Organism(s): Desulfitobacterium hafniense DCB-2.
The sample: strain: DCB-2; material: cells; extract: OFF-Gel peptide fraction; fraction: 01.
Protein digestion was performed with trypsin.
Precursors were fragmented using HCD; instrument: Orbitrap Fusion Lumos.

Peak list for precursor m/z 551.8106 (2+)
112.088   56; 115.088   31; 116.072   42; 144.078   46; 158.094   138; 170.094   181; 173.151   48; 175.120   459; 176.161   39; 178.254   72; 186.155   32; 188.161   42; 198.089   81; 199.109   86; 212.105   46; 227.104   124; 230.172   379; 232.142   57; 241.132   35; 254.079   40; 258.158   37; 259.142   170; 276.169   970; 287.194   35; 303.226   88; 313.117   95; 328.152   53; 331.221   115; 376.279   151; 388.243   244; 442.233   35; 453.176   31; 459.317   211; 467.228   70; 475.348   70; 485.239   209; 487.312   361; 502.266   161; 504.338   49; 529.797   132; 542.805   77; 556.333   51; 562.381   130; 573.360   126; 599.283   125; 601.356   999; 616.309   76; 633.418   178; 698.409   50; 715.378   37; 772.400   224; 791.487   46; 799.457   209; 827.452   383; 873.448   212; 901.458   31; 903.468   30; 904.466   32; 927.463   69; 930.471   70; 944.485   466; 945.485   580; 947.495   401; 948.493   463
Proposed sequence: [TMT6plex]-TGVNPETR
Confidence: 0.99
Other candidates: none
Chemical formula: C43[13C]4H80N13[15N]O16; Monoisotopic mass: 1101.5981 Da; Mass error: +7.7 ppm; Cleavages seen: 7 of 7; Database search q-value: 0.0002; Taxon: Desulfitobacterium hafniense; Measured neutral mass: 1101.607 Da; Stretches of unproven order: none
Annotation:
ion	m/z
immonium R-NH3	112.088
y_1-NH3	158.094
y_1	175.120
int(PE-CO)	199.109
int(NP)	212.105
int(PE)	227.104
tag ion	230.172
y_2-H2O	258.158
y_2-NH3	259.142
y_2	276.169
a_1	303.226
int(PET)	328.152
b_1	331.221
b_2	388.243
a_3	459.317
y_4-NH3	485.239
b_3	487.312
y_4	502.266
precursor-H2O++	542.805
a_4	573.360
y_5-NH3	599.283
b_4	601.356
y_5	616.309
b_5	698.409
y_6	715.378
y_7	772.400
a_6	799.457
b_6	827.452